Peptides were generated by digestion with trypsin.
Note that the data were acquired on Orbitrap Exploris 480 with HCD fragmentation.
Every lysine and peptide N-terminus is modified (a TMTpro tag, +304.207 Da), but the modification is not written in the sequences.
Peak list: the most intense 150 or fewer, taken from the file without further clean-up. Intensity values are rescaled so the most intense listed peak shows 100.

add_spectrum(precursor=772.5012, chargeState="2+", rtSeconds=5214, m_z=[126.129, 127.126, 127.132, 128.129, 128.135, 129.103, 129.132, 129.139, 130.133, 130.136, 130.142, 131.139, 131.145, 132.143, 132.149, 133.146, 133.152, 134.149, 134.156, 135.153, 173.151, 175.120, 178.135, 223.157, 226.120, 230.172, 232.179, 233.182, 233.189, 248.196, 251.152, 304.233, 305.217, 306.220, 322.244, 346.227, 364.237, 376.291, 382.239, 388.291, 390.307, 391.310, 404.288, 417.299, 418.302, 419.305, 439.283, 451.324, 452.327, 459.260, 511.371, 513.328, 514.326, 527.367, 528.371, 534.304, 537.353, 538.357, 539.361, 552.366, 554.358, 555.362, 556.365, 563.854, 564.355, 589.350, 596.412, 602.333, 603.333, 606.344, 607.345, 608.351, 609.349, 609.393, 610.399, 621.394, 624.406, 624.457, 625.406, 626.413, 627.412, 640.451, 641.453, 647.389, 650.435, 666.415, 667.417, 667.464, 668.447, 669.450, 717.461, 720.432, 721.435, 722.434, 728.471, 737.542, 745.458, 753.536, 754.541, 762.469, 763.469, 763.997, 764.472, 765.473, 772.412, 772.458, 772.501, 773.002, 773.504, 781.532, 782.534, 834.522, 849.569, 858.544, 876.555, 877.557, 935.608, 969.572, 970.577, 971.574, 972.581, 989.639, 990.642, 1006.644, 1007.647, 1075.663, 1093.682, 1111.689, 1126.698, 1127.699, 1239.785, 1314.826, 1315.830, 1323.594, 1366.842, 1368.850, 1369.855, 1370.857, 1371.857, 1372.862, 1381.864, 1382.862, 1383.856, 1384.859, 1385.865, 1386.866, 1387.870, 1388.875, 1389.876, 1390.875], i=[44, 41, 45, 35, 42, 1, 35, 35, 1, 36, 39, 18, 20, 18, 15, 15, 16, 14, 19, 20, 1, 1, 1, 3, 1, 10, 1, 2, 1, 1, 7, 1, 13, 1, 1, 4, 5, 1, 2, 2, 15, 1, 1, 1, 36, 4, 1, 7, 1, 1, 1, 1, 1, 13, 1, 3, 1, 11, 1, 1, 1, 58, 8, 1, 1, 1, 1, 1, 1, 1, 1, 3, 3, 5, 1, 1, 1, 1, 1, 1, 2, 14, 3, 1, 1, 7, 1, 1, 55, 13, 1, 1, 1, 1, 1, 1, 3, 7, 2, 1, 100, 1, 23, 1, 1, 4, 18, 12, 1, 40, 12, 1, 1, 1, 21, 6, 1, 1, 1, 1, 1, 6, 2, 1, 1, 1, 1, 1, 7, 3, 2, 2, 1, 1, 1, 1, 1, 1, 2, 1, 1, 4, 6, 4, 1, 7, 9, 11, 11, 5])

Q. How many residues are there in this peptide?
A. Its length is 9 residues.

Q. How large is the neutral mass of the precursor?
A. Neutral mass = 2 × (m/z − 1.00728) = 1542.988 Da.

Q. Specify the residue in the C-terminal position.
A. Lysine, K.

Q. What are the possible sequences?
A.
* LHLLPGASK, 0.99

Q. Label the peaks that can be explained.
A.
y5: 763.469
b2: 555.362
b3: 668.447
reporter: 127.132
reporter: 126.129
reporter: 128.135
reporter: 127.126
b4: 781.532
reporter: 130.142
b1: 418.302
reporter: 130.136
reporter: 128.129
reporter: 129.132
reporter: 129.139
y5 iso1: 764.472
y6: 876.555
reporter: 135.153
reporter: 131.145
reporter: 134.156
reporter: 132.143
reporter: 131.139
prec^2: 772.501
reporter: 133.152
reporter: 132.149
a1: 390.307
reporter: 133.146
reporter: 134.149
a3: 640.451
b3 iso1: 669.450
a2: 527.367
intact tag: 305.217
prec^2 iso1: 773.002
b4 iso1: 782.534
y2: 538.357
b2 iso1: 556.365
HL internal: 251.152
a4: 753.536
y1: 451.324
y4: 666.415
y8: 1126.698
y7: 989.639
y6 iso1: 877.557
y3: 609.393
HLL internal: 364.237
b1 iso1: 419.305
y5-H2O: 745.458
y8 iso1: 1127.699
HL-CO internal: 223.157
a3 iso1: 641.453
a4 iso1: 754.541
y7 iso1: 990.642
y5^2: 382.239
a2 iso1: 528.371
b6: 935.608
a1 iso1: 391.310
y6-H2O: 858.544
b7: 1006.644
PGA internal: 226.120
y4 iso1: 667.417
b7 iso1: 1007.647
b8-H2O: 1075.663
intact tag iso1: 306.220
y8^2 iso1: 564.355
reporter: 130.133
b2-H2O: 537.353
y1 iso1: 452.327
y2 iso1: 539.361
b3-H2O: 650.435
y5 iso2: 765.473
prec^2 iso2: 773.504
y8^2: 563.854
y3 iso1: 610.399
b8: 1093.682